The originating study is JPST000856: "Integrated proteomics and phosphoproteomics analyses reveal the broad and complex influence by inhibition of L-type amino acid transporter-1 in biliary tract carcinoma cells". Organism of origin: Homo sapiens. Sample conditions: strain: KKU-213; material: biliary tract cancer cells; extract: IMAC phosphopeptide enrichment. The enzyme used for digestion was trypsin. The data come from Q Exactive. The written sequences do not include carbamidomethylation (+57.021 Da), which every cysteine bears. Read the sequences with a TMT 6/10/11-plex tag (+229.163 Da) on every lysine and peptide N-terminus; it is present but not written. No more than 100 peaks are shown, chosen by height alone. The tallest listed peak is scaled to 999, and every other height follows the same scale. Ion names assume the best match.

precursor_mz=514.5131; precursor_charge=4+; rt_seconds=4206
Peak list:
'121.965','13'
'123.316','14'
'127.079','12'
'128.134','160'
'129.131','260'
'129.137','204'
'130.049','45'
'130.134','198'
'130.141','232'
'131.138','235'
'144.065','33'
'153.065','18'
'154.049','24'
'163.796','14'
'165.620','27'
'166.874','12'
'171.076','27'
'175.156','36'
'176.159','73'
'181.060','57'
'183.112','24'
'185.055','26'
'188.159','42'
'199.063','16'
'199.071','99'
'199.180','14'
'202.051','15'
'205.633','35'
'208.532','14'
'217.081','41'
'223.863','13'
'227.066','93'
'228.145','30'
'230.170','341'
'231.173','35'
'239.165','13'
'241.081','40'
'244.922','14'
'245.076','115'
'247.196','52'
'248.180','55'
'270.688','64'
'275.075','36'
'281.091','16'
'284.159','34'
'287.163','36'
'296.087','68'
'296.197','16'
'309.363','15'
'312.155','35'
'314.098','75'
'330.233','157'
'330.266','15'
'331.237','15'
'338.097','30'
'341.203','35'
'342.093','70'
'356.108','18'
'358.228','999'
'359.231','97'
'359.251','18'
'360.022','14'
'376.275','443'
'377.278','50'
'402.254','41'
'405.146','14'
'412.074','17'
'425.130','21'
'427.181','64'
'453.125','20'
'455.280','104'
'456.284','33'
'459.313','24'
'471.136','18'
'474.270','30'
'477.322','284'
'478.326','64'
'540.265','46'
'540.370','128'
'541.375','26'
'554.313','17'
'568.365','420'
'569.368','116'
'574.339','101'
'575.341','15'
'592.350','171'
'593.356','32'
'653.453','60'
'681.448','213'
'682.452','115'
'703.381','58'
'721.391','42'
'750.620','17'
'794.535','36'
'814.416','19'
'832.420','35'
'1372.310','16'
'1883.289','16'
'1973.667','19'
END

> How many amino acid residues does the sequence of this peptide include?
The peptide is 13 residues long.

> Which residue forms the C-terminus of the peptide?
Residue: lysine (K).

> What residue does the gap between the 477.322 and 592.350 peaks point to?
The two peaks differ by 115.028; this matches aspartate (D), residue mass 115.027.

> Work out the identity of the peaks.
376.275 = y1 +K, 477.322 = y2 +T, 239.165 = y2++, 592.350 = y3 +D, 721.391 = y4 +E, 358.228 = b1 +Q, 455.280 = b2 +P, 568.365 = b3 +L, 681.448 = b4 +L, 794.535 = b5 +L, 359.251 = y1-NH3, 459.313 = y2-H2O, 574.339 = y3-H2O, 703.381 = y4-H2O, 832.420 = y5-H2O, 330.233 = a1, 540.370 = a3, 653.453 = a4, 199.071 = int DT-H2O, 217.081 = int DT, 227.066 = int ED-H2O, 245.076 = int ED, 281.091 = int LS(+79.97), 412.074 = int S(+79.97)ED, 230.170 = whole tag, 128.134 = reporter ion, 129.131 = reporter ion, 129.137 = reporter ion, 130.134 = reporter ion, 130.141 = reporter ion, 131.138 = reporter ion, 231.173 = whole tag iso1, 331.237 = a1 iso1, 359.231 = b1 iso1, 377.278 = y1 iso1, 456.284 = b2 iso1, 478.326 = y2 iso1, 541.375 = a3 iso1, 569.368 = b3 iso1, 575.341 = y3-H2O iso1, 593.356 = y3 iso1, 682.452 = b4 iso1

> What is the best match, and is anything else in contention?
QPLLLS(+79.97)EDEEDTK (near certain)

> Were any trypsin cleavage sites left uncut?
None present.